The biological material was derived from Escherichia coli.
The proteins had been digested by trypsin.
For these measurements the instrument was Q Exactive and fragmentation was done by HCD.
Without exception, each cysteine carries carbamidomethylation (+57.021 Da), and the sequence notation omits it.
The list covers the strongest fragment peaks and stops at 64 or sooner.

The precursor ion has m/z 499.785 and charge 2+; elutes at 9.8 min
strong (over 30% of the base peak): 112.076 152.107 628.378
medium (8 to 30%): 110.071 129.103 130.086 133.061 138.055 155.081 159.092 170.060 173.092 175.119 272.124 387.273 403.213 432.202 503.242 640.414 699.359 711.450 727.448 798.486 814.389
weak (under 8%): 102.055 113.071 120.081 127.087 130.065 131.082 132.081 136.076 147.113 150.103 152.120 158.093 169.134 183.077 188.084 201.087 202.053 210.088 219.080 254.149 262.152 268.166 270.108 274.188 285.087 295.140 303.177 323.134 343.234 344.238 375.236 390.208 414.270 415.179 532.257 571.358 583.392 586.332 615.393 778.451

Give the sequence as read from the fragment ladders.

With m/z 499.785 and charge 2+, the precursor has a neutral mass of 997.555 Da.

y series read C-terminus first; origin at water plus a proton (19.018):
y1 175.119: +156.101 = R
y2 274.188: +99.069 = V
y3 387.273: +113.085 = L/I
y ion 583.392: +196.119 = a mass that would fit P + V
y ion 640.414: +57.022 = G
y ion 711.450: +71.036 = A
y ion 798.486: +87.036 = S
Beyond the last y ion, up to the whole peptide (MH+): 200.08 = a mass that would fit A + E

Putting the steps together: [gap 200.08]SAG[gap 196.119]LVR. This is not a full sequence. Any L could be I.

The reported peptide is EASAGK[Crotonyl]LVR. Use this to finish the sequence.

EA accounts for the 200.08 gap (calc. 200.080).
K[Crotonyl] accounts for the 196.119 gap (calc. 196.121).
Whole peptide: calculated 997.556 Da, measured 997.555.

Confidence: confident, 99%
Annotation:
a1: 102.06
y1-NH3: 158.09
a2: 173.09
y1: 175.12
b2-H2O: 183.08
b2: 201.09
b3-H2O: 270.11
y2: 274.19
y3: 387.27
y4: 583.39
y5: 640.41
y6: 711.45
y7: 798.49